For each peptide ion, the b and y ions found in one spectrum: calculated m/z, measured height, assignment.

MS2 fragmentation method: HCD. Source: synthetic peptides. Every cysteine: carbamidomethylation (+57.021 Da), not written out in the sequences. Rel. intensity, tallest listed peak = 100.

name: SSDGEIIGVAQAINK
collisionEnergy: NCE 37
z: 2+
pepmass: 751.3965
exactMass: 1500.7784
M/Z & Relative & annotation \\
147.113 & 14.95 & y(1) \\
175.071 & 21.94 & b(2) \\
261.156 & 82.13 & y(2) \\
290.098 & 18.24 & b(3) \\
347.120 & 22.03 & b(4) \\
374.240 & 40.43 & y(3) \\
445.277 & 45.87 & y(4) \\
476.162 & 61.43 & b(5) \\
573.336 & 25.34 & y(5) \\
589.246 & 20.84 & b(6) \\
644.373 & 53.03 & y(6) \\
743.441 & 12.88 & y(7) \\
800.462 & 100.00 & y(8) \\
913.547 & 62.35 & y(9) \\
1026.631 & 23.17 & y(10) \\
1155.673 & 4.05 & y(11) \\
1212.695 & 3.87 & y(12) \\

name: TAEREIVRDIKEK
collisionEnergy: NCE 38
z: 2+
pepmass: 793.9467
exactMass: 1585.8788
M/Z & Relative & annotation \\
147.113 & 34.33 & y(1) \\
173.092 & 36.69 & b(2) \\
276.155 & 48.02 & y(2) \\
404.250 & 23.56 & y(3) \\
458.236 & 27.47 & b(4) \\
478.270 & 8.93 & b(8)(2+) \\
517.334 & 25.44 & y(4) \\
535.783 & 100.00 & b(9)(2+) \\
587.278 & 18.32 & b(5) \\
643.383 & 29.20 & y(10)(2+) \\
656.373 & 76.12 & b(11)(2+) \\
700.362 & 23.93 & b(6) \\
707.904 & 38.89 & y(11)(2+) \\
720.894 & 33.15 & b(12)(2+) \\
799.431 & 16.54 & b(7) \\
1129.658 & 10.28 & y(9) \\

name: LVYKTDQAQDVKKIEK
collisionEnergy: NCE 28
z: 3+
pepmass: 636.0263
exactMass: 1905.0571
M/Z & Relative & annotation \\
147.113 & 12.04 & y(1) \\
213.160 & 35.79 & b(2) \\
276.155 & 6.95 & y(2) \\
323.218 & 1.11 & y(5)(2+) \\
372.753 & 12.09 & y(6)(2+) \\
376.223 & 4.00 & b(3) \\
389.239 & 5.58 & y(3) \\
424.729 & 1.20 & b(7)(2+) \\
430.266 & 2.84 & y(7)(2+) \\
460.248 & 2.94 & b(8)(2+) \\
494.295 & 3.22 & y(8)(2+) \\
504.318 & 1.47 & b(4) \\
517.334 & 8.72 & y(4) \\
529.814 & 5.64 & y(9)(2+) \\
581.791 & 3.15 & b(10)(2+) \\
593.843 & 6.74 & y(10)(2+) \\
605.366 & 1.74 & b(5) \\
645.429 & 9.44 & y(5) \\
651.357 & 6.00 & y(11)(2+) \\
701.880 & 46.29 & y(12)(2+) \\
720.393 & 5.14 & b(6) \\
744.498 & 7.24 & y(6) \\
759.420 & 3.71 & b(13)(2+) \\
765.928 & 30.25 & y(13)(2+) \\
815.962 & 4.72 & b(14)(2+) \\
847.460 & 100.00 & y(14)(2+) \\
848.451 & 21.30 & b(7) \\
859.525 & 11.22 & y(7) \\
880.483 & 10.61 & b(15)(2+) \\
896.994 & 11.55 & y(15)(2+) \\
919.488 & 4.40 & b(8) \\
987.583 & 4.68 & y(8) \\
1058.620 & 2.63 & y(9) \\
1162.574 & 5.06 & b(10) \\
1186.679 & 2.12 & y(10) \\
1261.642 & 1.00 & b(11) \\
1402.754 & 2.25 & y(12) \\

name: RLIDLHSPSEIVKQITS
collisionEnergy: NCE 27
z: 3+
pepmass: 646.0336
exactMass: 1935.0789
M/Z & Relative & annotation \\
106.050 & 6.29 & y(1) \\
207.098 & 24.48 & y(2) \\
320.182 & 4.24 & y(3) \\
374.727 & 53.86 & b(6)(2+) \\
383.277 & 1.26 & b(3) \\
418.243 & 100.00 & b(7)(2+) \\
448.240 & 4.86 & y(4) \\
466.769 & 4.84 & b(8)(2+) \\
498.303 & 62.79 & b(4) \\
510.285 & 9.27 & b(9)(2+) \\
551.311 & 50.78 & y(10)(2+) \\
574.807 & 29.32 & b(10)(2+) \\
576.335 & 13.02 & y(5) \\
594.827 & 10.93 & y(11)(2+) \\
631.349 & 43.63 & b(11)(2+) \\
663.357 & 4.28 & y(12)(2+) \\
675.404 & 10.91 & y(6) \\
680.883 & 44.68 & b(12)(2+) \\
719.899 & 23.72 & y(13)(2+) \\
744.930 & 14.47 & b(13)(2+) \\
748.446 & 21.88 & b(6) \\
788.488 & 5.75 & y(7) \\
808.960 & 15.20 & b(14)(2+) \\
835.478 & 32.10 & b(7) \\
865.502 & 12.66 & b(15)(2+) \\
916.025 & 2.94 & b(16)(2+) \\
917.530 & 2.11 & y(8) \\
1004.562 & 3.75 & y(9) \\
1101.615 & 24.06 & y(10) \\
1188.647 & 6.67 & y(11) \\
1360.758 & 1.04 & b(12) \\

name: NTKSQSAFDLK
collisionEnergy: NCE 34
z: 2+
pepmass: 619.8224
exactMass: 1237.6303
M/Z & Relative & annotation \\
147.113 & 49.71 & y(1) \\
216.098 & 24.11 & b(2) \\
260.197 & 78.27 & y(2) \\
344.193 & 6.85 & b(3) \\
375.224 & 21.66 & y(3) \\
431.225 & 11.61 & b(4) \\
512.277 & 22.25 & y(9)(2+) \\
522.292 & 17.47 & y(4) \\
559.283 & 5.98 & b(5) \\
562.801 & 12.04 & y(10)(2+) \\
593.329 & 12.50 & y(5) \\
646.315 & 4.72 & b(6) \\
680.361 & 31.01 & y(6) \\
717.353 & 6.68 & b(7) \\
808.420 & 15.01 & y(7) \\
864.421 & 2.57 & b(8) \\
895.452 & 100.00 & y(8) \\
979.448 & 20.42 & b(9) \\
1023.547 & 33.35 & y(9) \\
1124.595 & 2.33 & y(10) \\

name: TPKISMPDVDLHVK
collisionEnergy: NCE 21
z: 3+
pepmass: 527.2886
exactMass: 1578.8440
M/Z & Relative & annotation \\
147.113 & 5.43 & y(1) \\
199.108 & 1.25 & b(2) \\
246.181 & 3.94 & y(2) \\
306.179 & 1.37 & y(5)(2+) \\
329.683 & 8.70 & b(6)(2+) \\
355.713 & 16.35 & y(6)(2+) \\
378.210 & 2.93 & b(7)(2+) \\
383.240 & 3.54 & y(3) \\
435.723 & 16.36 & b(8)(2+) \\
440.287 & 1.40 & b(4) \\
461.753 & 100.00 & y(8)(2+) \\
485.257 & 8.30 & b(9)(2+) \\
496.324 & 7.40 & y(4) \\
542.771 & 6.36 & b(10)(2+) \\
611.351 & 28.44 & y(5) \\
627.332 & 2.44 & y(11)(2+) \\
658.359 & 52.15 & b(6) \\
667.842 & 6.40 & b(12)(2+) \\
691.379 & 6.93 & y(12)(2+) \\
710.420 & 14.84 & y(6) \\
717.376 & 7.43 & b(13)(2+) \\
739.905 & 2.62 & y(13)(2+) \\
825.446 & 16.97 & y(7) \\
870.439 & 20.45 & b(8) \\
922.499 & 24.61 & y(8) \\
1084.534 & 1.04 & b(10) \\

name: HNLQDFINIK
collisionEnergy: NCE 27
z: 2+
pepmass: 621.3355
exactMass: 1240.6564
M/Z & Relative & annotation \\
147.113 & 33.40 & y(1) \\
252.109 & 100.00 & b(2) \\
260.197 & 22.75 & y(2) \\
365.193 & 21.33 & b(3) \\
374.240 & 34.33 & y(3) \\
378.177 & 9.58 & b(6)(2+) \\
434.719 & 14.27 & b(7)(2+) \\
487.324 & 10.34 & y(4) \\
491.741 & 5.76 & b(8)(2+) \\
493.252 & 11.92 & b(4) \\
495.785 & 1.38 & y(8)(2+) \\
548.283 & 6.64 & b(9)(2+) \\
552.806 & 2.52 & y(9)(2+) \\
608.279 & 38.55 & b(5) \\
634.392 & 38.50 & y(5) \\
749.419 & 18.46 & y(6) \\
755.347 & 35.96 & b(6) \\
868.431 & 37.79 & b(7) \\
877.478 & 35.42 & y(7) \\
982.474 & 63.33 & b(8) \\
990.562 & 87.16 & y(8) \\
1095.558 & 23.61 & b(9) \\
1104.605 & 91.60 & y(9) \\